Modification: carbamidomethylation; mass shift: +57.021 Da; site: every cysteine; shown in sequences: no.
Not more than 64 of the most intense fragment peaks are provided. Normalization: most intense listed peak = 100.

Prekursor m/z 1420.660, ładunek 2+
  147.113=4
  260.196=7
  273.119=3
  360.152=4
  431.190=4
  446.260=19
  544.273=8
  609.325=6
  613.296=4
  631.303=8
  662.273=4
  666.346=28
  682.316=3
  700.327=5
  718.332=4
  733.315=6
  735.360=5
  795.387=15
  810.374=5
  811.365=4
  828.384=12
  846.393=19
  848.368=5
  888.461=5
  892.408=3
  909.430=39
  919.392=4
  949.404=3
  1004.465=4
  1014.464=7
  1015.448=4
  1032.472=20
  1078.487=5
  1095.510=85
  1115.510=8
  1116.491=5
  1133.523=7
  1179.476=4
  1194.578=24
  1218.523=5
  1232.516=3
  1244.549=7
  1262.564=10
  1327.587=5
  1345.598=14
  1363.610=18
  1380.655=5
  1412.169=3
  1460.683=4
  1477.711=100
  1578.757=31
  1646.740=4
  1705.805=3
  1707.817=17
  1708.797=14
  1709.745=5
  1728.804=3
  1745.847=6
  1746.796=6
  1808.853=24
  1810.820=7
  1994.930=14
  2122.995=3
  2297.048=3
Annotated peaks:
ion	m/z
y1	147.113
y2	260.196
y4	446.260
y5	609.325
y6	666.346
y7	795.387
y8	909.430
y9	1095.510
y10	1194.578
y11	1380.655
y12	1477.711
y13	1578.757
y14	1707.817
y15	1808.853
y16	1994.930
y17	2122.995
y19	2297.048
b6	544.273
b7	631.303
b8	718.332
b9	846.393
b10	1032.472
b11	1133.523
b12	1262.564
b13	1363.610
b15	1646.740
y8-17	892.408
y9-17	1078.487
b7-18	613.296
b8-18	700.327
b9-18	828.384
b10-18	1014.464
b10-17	1015.448
b11-18	1115.510
b11-17	1116.491
b12-18	1244.549
b13-18	1345.598
b16-17	1728.804
int. SGQ	273.119
int. SSGQ	360.152
int. QSSQ	431.190
Best match: IASSGQSSQWTETPWVWNEGYGELK, probability 0.99
Mods: none; Matched intensity: 84%; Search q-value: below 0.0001; Observed mass: 2839.305 Da

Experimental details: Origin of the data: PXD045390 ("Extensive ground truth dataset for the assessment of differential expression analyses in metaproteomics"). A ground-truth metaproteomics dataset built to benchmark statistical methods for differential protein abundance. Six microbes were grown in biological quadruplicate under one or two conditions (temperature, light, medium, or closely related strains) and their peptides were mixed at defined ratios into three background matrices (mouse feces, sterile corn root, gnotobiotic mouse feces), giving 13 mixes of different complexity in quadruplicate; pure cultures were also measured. Cleaved with trypsin. How were the spectra acquired? On Orbitrap Exploris 480, using HCD.